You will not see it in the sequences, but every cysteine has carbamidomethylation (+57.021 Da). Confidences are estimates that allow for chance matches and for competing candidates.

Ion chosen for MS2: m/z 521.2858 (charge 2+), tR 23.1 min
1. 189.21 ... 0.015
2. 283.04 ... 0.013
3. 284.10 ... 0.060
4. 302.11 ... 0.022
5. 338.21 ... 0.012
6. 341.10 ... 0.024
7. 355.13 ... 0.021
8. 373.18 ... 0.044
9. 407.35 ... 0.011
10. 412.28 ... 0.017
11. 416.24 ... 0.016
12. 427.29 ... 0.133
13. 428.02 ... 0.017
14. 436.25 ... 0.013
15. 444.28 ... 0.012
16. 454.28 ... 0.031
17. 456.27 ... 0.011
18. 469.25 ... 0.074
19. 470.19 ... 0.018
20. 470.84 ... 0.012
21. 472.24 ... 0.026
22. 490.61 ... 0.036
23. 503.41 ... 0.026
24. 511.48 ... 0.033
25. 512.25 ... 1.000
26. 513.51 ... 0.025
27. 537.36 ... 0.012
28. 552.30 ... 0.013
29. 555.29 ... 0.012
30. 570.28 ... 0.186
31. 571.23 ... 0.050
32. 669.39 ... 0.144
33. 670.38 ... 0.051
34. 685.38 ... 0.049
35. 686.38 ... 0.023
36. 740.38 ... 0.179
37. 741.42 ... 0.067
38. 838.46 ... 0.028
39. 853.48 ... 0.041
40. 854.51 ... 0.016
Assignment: TSIAVTGAHGK
Estimated probability: 0.99
Close rivals: n/a
Modified residues: none | Error: -4.2 ppm | Matched intensity: 85% | Bond coverage: 7 of 10 | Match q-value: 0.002 | Protein's organism: Thermaerobacillus caldiproteolyticus | Cleavage: one end was not made by the enzyme | Order not shown by the fragments: T1-S2, G7-A8, G10-K11
Fragment ions:
341.10: y3
469.25: y5
570.28: y6
669.39: y7
740.38: y8
853.48: y9
427.29: y9^2
302.11: b3
373.18: b4
472.24: b5
838.46: b9
284.10: b3-H2O
355.13: b4-H2O
454.28: b5-H2O
512.25: prec-H2O^2
470.19: y5+i
571.23: y6+i
670.38: y7+i
741.42: y8+i
854.51: y9+i

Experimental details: Origin (species): Thermaerobacillus caldiproteolyticus. Culture supernatant after 12 h at 55°C in casein medium; proteins precipitated with TCA/acetone, denatured in guanidine-HCl, reduced, alkylated, trypsin digested, ZipTip C18 desalted; LC-MS/MS on LTQ Orbitrap Elite. Digestion enzyme: trypsin. How were the spectra acquired? On LTQ Orbitrap Elite, using CID. MS2 resolution: low (0.5 m/z tolerance).